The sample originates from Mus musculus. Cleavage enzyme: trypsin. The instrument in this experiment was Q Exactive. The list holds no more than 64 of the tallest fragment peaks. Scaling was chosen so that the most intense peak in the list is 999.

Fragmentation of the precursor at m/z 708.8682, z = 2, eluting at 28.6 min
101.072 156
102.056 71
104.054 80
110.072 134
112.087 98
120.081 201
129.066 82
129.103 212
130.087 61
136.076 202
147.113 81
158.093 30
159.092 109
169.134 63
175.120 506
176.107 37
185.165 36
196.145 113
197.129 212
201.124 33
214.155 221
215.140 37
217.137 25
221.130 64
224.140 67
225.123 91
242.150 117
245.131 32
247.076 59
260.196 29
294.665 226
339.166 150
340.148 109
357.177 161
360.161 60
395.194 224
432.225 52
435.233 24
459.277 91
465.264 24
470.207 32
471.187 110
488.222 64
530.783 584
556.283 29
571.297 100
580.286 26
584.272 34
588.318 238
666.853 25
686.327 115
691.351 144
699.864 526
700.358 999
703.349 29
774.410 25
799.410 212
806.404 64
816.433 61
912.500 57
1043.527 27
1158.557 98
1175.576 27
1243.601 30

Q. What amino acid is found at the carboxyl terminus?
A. R = arginine.

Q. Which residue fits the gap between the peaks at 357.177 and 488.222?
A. Observed 131.045, residue mass 131.040, matched to methionine (M).

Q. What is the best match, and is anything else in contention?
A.
1) QLDMILDEQRR	99%

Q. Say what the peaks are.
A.
101.072	a1
102.056	immonium E
104.054	immonium M
112.087	immonium R-NH3
158.093	y1-NH3
175.120	y1
214.155	a2
217.137	int(MI-CO)
224.140	b2-H2O
225.123	b2-NH3
242.150	b2
245.131	int(MI)
247.076	int(DM)
339.166	b3-H2O
340.148	b3-NH3
357.177	b3
360.161	int(LDM)
459.277	y3
465.264	y7++
470.207	b4-H2O
471.187	b4-NH3
488.222	b4
530.783	y8++
571.297	y4-NH3
584.272	b5-NH3
588.318	y4
686.327	y5-NH3
699.864	p-H2O++
700.358	p-NH3++
703.349	y5
799.410	y6-NH3
816.433	y6
912.500	y7-NH3
1043.527	y8-NH3
1158.557	y9-NH3
1175.576	y9

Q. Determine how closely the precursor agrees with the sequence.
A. A theoretical m/z of 708.8668 puts the error at +1.9 ppm.